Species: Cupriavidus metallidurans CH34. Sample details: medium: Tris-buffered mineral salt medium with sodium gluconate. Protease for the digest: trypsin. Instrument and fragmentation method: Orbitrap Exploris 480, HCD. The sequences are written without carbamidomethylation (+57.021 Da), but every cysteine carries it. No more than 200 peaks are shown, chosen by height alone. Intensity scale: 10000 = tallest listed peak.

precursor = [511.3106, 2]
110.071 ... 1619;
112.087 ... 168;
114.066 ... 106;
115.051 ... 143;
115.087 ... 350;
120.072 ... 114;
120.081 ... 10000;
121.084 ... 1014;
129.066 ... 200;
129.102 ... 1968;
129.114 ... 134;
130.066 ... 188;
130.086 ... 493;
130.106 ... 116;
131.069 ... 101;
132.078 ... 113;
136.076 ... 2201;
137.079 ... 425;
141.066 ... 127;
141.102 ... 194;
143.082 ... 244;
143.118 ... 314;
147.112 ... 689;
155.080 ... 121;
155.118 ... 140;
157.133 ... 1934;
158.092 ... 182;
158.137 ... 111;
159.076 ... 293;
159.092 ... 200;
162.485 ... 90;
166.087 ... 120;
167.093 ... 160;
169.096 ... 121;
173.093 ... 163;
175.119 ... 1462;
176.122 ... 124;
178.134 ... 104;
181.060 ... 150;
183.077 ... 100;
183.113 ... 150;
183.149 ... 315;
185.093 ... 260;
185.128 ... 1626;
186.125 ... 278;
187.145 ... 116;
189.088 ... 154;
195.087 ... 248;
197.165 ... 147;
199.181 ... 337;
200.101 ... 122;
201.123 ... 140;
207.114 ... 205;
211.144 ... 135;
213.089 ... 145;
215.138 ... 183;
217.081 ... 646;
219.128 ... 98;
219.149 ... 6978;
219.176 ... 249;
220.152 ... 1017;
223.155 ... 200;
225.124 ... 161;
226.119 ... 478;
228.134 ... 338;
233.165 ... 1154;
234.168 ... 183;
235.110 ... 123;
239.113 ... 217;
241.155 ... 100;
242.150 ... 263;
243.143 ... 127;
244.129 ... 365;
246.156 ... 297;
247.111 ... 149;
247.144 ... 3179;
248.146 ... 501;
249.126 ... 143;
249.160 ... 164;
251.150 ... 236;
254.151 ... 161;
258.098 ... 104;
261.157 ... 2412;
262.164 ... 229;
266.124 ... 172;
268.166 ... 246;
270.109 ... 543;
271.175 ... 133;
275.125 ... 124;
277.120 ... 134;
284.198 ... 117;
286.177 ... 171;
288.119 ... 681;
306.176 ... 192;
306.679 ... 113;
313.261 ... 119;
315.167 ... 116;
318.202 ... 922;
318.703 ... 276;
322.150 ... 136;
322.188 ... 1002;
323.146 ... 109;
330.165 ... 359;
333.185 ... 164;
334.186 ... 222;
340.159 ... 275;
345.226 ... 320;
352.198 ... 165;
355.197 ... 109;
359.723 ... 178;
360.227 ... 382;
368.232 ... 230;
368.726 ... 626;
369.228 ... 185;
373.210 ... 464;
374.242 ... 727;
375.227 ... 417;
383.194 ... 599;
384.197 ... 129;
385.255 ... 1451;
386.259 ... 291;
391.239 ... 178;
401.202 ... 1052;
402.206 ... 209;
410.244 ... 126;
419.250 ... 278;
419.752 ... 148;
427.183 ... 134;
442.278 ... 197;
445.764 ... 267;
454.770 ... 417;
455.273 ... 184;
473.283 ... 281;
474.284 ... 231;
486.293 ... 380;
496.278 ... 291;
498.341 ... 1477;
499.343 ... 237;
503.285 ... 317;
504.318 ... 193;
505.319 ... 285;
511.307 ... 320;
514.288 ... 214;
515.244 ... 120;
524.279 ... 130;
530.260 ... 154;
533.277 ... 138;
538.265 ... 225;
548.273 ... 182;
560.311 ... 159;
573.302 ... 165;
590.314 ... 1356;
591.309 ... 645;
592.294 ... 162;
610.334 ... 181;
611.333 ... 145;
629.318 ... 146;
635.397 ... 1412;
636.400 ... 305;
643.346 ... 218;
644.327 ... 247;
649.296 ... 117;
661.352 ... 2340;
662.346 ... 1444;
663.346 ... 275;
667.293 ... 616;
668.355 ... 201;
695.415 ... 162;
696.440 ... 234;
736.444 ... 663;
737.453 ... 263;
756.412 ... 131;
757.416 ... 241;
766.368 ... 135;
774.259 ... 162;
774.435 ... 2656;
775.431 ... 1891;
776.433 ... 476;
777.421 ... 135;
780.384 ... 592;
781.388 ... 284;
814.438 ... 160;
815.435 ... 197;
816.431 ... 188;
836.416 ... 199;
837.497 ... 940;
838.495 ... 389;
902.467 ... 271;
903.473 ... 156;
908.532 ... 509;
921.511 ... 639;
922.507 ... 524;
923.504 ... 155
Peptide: LATTHLPLR
Confidence in the match: firm
Formula: C46H80N14O12
Backbone bonds with an ion: 7 of 8
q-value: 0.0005
Protein: 4-hydroxythreonine-4-phosphate dehydrogenase (pdxA, Q1LRA2)
Protein's organism: Cupriavidus metallidurans
Residues the ladder does not order: P7-L8
Explained peaks:
110.07 imm H
112.09 imm R-NH3
129.11 imm R
157.13 a2
158.09 y1-NH3
158.14 a2 M+1
175.12 y1
176.12 y1 M+1
185.13 b2
268.17 b3-H2O
271.18 y2-NH3
286.18 b3
318.20 y5^2
318.70 y5^2 M+1
322.15 int(TTH-H2O)
334.19 int(THL-H2O)
340.16 int(TTH)
352.20 int(THL)
359.72 y6-H2O^2
368.23 y3-NH3
368.73 y6^2
369.23 y6^2 M+1
385.26 y3
386.26 y3 M+1
410.24 y7-H2O^2
419.25 y7^2
419.75 y7^2 M+1
445.76 y8-H2O^2
454.77 y8^2
455.27 y8^2 M+1
498.34 y4
499.34 y4 M+1
511.31 prec^2
524.28 b5
635.40 y5
636.40 y5 M+1
736.44 y6
737.45 y6 M+1
837.50 y7
838.50 y7 M+1
908.53 y8